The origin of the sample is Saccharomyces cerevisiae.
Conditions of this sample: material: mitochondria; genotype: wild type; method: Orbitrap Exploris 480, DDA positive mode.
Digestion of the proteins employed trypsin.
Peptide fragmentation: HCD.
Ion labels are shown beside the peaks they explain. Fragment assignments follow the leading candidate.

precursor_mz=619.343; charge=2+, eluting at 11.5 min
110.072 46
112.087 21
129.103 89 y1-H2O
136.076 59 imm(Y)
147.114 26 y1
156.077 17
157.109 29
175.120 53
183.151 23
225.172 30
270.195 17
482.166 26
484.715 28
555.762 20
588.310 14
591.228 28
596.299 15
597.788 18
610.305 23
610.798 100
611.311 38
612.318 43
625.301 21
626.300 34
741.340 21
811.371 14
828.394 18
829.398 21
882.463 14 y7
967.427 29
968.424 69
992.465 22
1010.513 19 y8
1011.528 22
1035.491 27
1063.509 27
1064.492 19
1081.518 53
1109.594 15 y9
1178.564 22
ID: KVQETLQTYK
Reliability: moderate, 80%